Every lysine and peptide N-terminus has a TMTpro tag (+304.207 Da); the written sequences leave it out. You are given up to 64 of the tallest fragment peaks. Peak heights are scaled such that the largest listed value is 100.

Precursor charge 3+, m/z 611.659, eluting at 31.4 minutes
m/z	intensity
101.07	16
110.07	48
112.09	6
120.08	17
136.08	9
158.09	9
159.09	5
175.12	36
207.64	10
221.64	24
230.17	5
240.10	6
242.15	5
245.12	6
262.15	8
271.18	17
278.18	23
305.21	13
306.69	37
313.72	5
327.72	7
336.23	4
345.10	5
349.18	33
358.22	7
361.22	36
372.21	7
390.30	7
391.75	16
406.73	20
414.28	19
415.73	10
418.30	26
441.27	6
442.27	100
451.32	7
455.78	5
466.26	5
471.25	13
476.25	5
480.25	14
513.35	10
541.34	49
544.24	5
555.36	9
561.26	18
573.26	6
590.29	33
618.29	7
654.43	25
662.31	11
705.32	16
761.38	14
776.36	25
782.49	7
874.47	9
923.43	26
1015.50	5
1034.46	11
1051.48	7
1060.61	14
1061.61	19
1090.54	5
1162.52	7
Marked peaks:
175.12 y1 +R
262.15 y2 +S
349.18 y3 +S
561.26 y5 +PD
662.31 y6 +T
761.38 y7 +V
874.47 y8 +L
1090.54 y10 +SE
418.30 b1 +I
555.36 b2 +H
278.18 b2++
306.69 b3++ +G
372.21 b4++ +M
415.73 b5++ +S
480.25 b6++ +E
158.09 y1-NH3
245.12 y2-NH3
544.24 y5-NH3
406.73 b5-H2O++
471.25 b6-H2O++
390.30 a1
110.07 imm(H)
112.09 imm(R-NH3)
305.21 intact tag
Candidate: IHGMSELVTPDSSR
How sure: 99%
Competing matches: -
Modifications: only the fixed ones
Molecular formula: C71[13C]7H130N20[15N]2O26S
Calculated mass: 1831.9423 Da
Share of listed intensity explained: 39%
Bonds covered: 12 of 13
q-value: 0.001
From protein: Distal membrane-arm assembly complex protein 2 (Dmac2, Q9D7K5)
Residues: 22-35
Taxon: Mus musculus
Precursor neutral mass: 1831.955 Da
Residues the ladder does not order: P10-D11
Probable second peptide in the scan: HVLQQFADNDVSR (3+, m/z 611.66): y3 361.22, y4 476.25, b2 541.34, y5 590.29, b3 654.43, y6 705.32, y7 776.36, b4 782.49, y8 923.43, y9 1051.48

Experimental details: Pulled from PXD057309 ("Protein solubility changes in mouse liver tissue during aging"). This one is from Mus musculus. Proteolytic enzyme: trypsin. Precursors were fragmented using HCD; instrument: Orbitrap Exploris 480.